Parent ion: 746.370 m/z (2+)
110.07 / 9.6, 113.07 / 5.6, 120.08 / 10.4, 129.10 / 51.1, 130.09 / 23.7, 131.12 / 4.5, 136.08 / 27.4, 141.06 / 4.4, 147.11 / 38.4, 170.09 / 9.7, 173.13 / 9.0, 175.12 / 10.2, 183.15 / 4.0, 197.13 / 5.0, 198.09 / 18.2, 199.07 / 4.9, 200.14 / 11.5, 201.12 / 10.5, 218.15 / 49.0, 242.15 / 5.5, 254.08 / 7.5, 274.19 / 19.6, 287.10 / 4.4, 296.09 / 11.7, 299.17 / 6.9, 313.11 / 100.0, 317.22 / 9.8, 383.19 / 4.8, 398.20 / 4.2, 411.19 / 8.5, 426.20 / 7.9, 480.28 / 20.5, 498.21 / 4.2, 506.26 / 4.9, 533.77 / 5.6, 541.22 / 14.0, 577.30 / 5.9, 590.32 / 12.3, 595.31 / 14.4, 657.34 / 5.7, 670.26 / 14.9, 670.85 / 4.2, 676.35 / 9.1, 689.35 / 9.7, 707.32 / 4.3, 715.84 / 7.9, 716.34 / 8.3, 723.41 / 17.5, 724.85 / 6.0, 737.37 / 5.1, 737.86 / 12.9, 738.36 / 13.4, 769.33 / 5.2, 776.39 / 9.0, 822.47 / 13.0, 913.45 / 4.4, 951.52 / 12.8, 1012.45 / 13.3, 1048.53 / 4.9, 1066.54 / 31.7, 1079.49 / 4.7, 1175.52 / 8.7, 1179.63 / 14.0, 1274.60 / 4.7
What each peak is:
ion	m/z
y1+	147.11
y2+	218.15
y3+	317.22
y4+	480.28
y5+	595.31
y6+	723.41
y7+	822.47
y8+	951.52
y9+	1066.54
y9++	533.77
y10+	1179.63
y10++	590.32
y12++	676.35
b1+	141.06
b2+	198.09
b3+	313.11
b4+	426.20
b5+	541.22
b6+	670.26
b7+	769.33
b9+	1012.45
b10+	1175.52
b11+	1274.60
y1-H2O+	129.10
y1-NH3+	130.09
y2-H2O+	200.14
y2-NH3+	201.12
y5-H2O+	577.30
y9-H2O+	1048.53
b3-NH3+	296.09
b9-NH3++	498.21
a1+	113.07
a2+	170.09
a4+	398.20
parent-H2O++	737.37
parent-NH3++	737.86
int(VKDY)	506.26
Y immonium	136.08
parent-NH3++ 13C	738.36
Assignment: [+26.0157]-NGDLDEVKDYVAK
Confidence: good, 90%
Explained intensity: 78%
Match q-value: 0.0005
Order taken from the database: none

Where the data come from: Sampled organism(s): Homo sapiens. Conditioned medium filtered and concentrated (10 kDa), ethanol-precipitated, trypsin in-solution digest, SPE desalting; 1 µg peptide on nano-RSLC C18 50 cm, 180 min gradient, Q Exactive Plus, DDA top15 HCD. Experimental condition: strain: LN308 glioblastoma cell line; material: conditioned medium (secretome); medium: serum-free DMEM; extract: ethanol-precipitated proteins, tryptic digest. Cleaved with trypsin. Note that fragmentation was by HCD.